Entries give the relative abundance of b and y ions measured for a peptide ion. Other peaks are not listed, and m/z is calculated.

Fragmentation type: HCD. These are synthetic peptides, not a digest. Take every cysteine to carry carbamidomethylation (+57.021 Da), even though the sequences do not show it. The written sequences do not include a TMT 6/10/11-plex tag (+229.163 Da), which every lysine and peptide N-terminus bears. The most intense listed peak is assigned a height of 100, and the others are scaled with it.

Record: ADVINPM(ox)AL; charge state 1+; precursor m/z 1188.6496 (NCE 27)
[
peak 301.2073 3 b1
peak 350.1744 1 y3
peak 416.2343 20 b2
peak 447.2272 14 y4
peak 515.3027 25 b3
peak 561.2701 6 y5
peak 628.3867 47 b4
peak 742.4297 100 b5
peak 839.4824 5 b6
peak 986.5178 6 b7
peak 1057.5549 11 b8
]

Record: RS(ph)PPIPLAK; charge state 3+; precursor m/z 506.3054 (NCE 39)
[
peak 193.6393 11 b1++
peak 277.1385 13 b2++
peak 325.6649 2 b3++
peak 329.2285 25 y4++
peak 374.1913 8 b4++
peak 376.2757 28 y1
peak 386.2713 9 b1
peak 430.7333 13 b5++
peak 447.3128 69 y2
peak 479.2596 2 b6++
peak 482.8233 19 y7++
peak 560.3969 30 y3
peak 657.4497 100 y4
peak 770.5338 4 y5
peak 860.4593 2 b5
peak 867.5865 2 y6
peak 964.6393 3 y7
]

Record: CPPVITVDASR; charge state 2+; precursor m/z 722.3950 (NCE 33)
[
peak 175.1190 17 y1
peak 262.1510 2 y2
peak 333.1881 56 y3
peak 390.2009 100 b1
peak 448.2150 4 y4
peak 479.2718 5 y9++
peak 487.2536 4 b2
peak 527.7982 24 y10++
peak 648.3311 6 y6
peak 683.3748 10 b4
peak 761.4152 7 y7
peak 796.4589 10 b5
peak 860.4836 2 y8
peak 897.5065 5 b6
peak 957.5364 10 y9
peak 1054.5891 55 y10
peak 1111.6019 12 b8
peak 1269.6710 2 b10
]

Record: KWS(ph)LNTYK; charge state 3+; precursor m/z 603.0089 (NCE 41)
[
peak 270.1732 1 y2++
peak 294.2177 74 b1++
peak 376.2757 100 y1
peak 387.2574 36 b2++
peak 539.3391 58 y2
peak 584.3200 1 b5++
peak 587.4281 29 b1
peak 640.3867 38 y3
peak 754.4297 31 y4
peak 773.5074 6 b2
peak 867.5137 13 y5
]

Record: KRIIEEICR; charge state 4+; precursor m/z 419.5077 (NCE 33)
[
peak 175.1190 100 y1
peak 248.5146 26 b2+++
peak 286.2093 5 b3+++
peak 294.2177 9 b1++
peak 335.1496 56 y2
peak 366.9182 36 b5+++
peak 372.2682 13 b2++
peak 409.9324 85 b6+++
peak 447.6270 22 b7+++
peak 448.2337 47 y3
peak 500.9706 28 b8+++
peak 549.8736 8 b5++
peak 577.2762 55 y4
peak 614.3949 68 b6++
peak 670.9370 16 b7++
peak 706.3188 35 y5
peak 819.4029 10 y6
]

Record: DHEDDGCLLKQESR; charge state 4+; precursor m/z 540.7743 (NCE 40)
[
peak 175.1190 51 y1
peak 241.6317 55 b2++
peak 262.1510 37 y2
peak 306.1530 30 b3++
peak 345.1971 87 b1
peak 363.6664 54 b4++
peak 391.1936 11 y3
peak 421.1799 35 b5++
peak 438.7587 36 y5++
peak 449.6906 24 b6++
peak 482.2561 100 b2
peak 495.3007 56 y6++
peak 519.2521 8 y4
peak 529.7060 10 b7++
peak 551.8427 47 y7++
peak 611.2986 9 b3
peak 631.8580 22 y8++
peak 660.3688 63 y9++
peak 717.8823 32 y10++
peak 726.3256 10 b4
peak 775.3958 23 y11++
peak 839.9170 6 y12++
peak 841.3525 10 b5
peak 876.5101 5 y5
peak 898.3740 13 b6
peak 989.5941 4 y6
peak 1058.4047 5 b7
]

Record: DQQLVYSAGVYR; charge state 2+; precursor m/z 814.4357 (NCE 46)
[
peak 175.1190 60 y1
peak 338.1823 11 y2
peak 345.1971 75 b1
peak 437.2507 3 y3
peak 473.2557 46 b2
peak 494.2722 7 y4
peak 565.3093 7 y5
peak 601.3143 100 b3
peak 652.3413 8 y6
peak 714.3984 60 b4
peak 813.4668 28 b5
peak 815.4046 9 y7
peak 914.4730 5 y8
peak 976.5301 5 b6
peak 1027.5571 3 y9
peak 1063.5621 2 b7
peak 1155.6157 2 y10
peak 1191.6207 2 b9
peak 1283.6743 5 y11
]

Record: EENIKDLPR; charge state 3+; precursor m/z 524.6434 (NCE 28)
[
peak 175.1190 8 y1
peak 272.1717 5 y2
peak 359.2128 2 b1
peak 385.2558 30 y3
peak 485.8160 1 y6++
peak 488.2554 2 b2
peak 500.2827 2 y4
peak 536.8238 3 b5++
peak 542.8375 5 y7++
peak 594.3373 100 b6++
peak 602.2983 1 b3
peak 607.3588 2 y8++
peak 650.8793 13 b7++
peak 699.4056 3 b8++
]